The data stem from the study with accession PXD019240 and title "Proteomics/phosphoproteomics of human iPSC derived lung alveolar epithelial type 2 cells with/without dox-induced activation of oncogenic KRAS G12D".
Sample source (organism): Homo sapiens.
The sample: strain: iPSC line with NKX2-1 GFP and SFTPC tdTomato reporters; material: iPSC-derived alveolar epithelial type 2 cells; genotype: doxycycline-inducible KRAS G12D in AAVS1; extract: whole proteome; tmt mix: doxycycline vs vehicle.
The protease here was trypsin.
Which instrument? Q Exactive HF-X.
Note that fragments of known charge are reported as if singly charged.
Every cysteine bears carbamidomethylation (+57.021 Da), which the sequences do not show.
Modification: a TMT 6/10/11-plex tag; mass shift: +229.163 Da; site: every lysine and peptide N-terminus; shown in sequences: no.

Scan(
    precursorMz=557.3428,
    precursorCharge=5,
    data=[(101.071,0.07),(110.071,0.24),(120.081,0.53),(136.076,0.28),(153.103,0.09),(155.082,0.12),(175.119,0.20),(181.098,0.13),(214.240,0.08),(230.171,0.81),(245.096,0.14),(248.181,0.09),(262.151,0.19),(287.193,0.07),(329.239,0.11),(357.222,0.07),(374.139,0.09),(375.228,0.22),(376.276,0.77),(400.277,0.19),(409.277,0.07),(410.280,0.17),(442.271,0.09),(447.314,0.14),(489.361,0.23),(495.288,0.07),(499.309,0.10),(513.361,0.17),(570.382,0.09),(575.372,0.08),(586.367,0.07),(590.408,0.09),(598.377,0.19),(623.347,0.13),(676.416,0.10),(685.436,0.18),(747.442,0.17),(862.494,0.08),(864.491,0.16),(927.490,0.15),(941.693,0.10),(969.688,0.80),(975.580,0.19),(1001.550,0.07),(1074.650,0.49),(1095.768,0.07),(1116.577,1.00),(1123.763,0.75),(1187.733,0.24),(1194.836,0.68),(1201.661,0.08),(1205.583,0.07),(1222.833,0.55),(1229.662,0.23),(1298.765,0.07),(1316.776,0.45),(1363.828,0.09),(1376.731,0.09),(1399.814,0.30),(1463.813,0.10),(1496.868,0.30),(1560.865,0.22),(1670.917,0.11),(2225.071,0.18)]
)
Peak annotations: 175.119 y(1), 262.151 y(2), 862.494 y(5), 975.580 y(6), 1074.650 y(7), 1187.733 y(8), 1316.776 y(9), 1463.813 y(10), 1560.865 y(11), 329.239 b(1), 400.277 b(2), 513.361 b(3), 969.688 b(5), 1123.763 b(7), 1222.833 b(8), 1298.765 y(9)-H2O, 1399.814 y(10)-CH4SO, 1496.868 y(11)-CH4SO, 941.693 a(5), 1095.768 a(7), 1194.836 a(8), 374.139 int PM[+15.9949]E, 230.171 cleaved tag
Match: VAIVKPGVPM[+15.9949]EIVLNKESR
Est. probability: 0.99
Mods: oxidation on M10
Elemental formula: C117[13C]12H223N28[15N]3O33S
Calculated mass: 2781.6759 Da
Precursor error: +0.6 ppm
Intensity explained: 50%
Bond coverage: 14 of 18
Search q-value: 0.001
Source protein: Hypoxia up-regulated protein 1 (HYOU1, Q9Y4L1)
Precursor neutral mass: 2781.678 Da